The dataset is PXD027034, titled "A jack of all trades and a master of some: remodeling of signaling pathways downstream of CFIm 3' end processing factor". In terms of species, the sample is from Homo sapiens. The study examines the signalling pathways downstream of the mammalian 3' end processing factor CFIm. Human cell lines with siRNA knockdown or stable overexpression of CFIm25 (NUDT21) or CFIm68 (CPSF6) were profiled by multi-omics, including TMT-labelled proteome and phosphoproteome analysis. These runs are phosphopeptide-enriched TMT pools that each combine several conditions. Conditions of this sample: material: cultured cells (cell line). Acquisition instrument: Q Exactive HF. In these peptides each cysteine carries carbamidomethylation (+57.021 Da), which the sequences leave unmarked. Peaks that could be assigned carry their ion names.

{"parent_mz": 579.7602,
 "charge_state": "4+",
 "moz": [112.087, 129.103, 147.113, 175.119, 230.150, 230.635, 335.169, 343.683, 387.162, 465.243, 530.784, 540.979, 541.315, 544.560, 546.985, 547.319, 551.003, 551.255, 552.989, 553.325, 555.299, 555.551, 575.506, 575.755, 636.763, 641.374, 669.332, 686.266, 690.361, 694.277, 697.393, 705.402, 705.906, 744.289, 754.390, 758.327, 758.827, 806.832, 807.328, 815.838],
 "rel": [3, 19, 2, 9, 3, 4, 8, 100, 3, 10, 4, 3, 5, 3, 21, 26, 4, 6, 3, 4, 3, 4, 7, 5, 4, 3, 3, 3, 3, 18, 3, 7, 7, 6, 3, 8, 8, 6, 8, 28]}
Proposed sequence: no peptide assigned